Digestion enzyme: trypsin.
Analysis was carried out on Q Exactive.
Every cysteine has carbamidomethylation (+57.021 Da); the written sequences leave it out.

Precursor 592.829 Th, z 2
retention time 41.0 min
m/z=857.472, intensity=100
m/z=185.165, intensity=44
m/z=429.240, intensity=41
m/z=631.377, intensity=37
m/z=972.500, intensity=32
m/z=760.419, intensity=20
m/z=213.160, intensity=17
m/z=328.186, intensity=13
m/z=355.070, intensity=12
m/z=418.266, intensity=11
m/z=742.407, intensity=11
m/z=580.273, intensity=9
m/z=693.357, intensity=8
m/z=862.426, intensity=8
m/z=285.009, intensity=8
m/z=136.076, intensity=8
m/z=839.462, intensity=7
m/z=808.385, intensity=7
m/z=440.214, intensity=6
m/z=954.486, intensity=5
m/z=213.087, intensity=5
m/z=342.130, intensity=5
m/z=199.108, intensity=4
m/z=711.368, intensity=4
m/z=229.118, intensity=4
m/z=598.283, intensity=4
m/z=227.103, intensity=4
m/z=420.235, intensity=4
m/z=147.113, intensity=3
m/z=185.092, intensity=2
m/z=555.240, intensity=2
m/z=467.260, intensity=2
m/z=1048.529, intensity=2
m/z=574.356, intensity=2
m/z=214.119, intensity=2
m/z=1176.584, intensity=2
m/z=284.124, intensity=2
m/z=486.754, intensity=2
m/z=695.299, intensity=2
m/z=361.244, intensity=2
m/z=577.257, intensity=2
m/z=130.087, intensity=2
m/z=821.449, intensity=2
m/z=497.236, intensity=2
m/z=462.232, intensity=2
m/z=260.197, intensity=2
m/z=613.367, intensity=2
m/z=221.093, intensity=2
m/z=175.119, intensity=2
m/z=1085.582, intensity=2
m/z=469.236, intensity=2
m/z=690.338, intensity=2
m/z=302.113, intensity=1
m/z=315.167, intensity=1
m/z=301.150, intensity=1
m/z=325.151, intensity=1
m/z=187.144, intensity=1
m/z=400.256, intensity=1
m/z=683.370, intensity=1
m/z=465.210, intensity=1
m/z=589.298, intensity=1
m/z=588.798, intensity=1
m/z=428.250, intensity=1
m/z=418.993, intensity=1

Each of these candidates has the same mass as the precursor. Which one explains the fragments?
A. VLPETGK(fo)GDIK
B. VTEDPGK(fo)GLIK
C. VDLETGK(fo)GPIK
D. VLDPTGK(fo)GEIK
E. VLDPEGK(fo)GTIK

Choice E, VLDPEGK(fo)GTIK. Matching the b and y ions to the spectrum gives 6 for A, 4 for B, 6 for C, 10 for D and 14 for E.

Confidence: 90%
Matched peaks: y1-NH3 (130.087), y1 (147.113), int DP-CO (185.092), a2 (185.165), int PE-CO (199.108), int DP (213.087), b2 (213.160), int GK(fo) (214.119), int PE (227.103), int LD (229.118), y2 (260.197), int PEG (284.124), int K(fo)GT (315.167), b3 (328.186), int DPE (342.130), y3 (361.244), y4-H2O (400.256), y4 (418.266), y8-H2O^2 (420.235), int K(fo)GTI (428.250), y8^2 (429.240), int PEGK(fo) (440.214), y9^2 (486.754), int PEGK(fo)G (497.236), y5 (574.356), int PEGK(fo)GT (598.283), y6-H2O (613.367), y6 (631.377), y7-H2O (742.407), y7 (760.419), y8-H2O (839.462), y8 (857.472), y9-H2O (954.486), y9 (972.500), y10 (1085.582)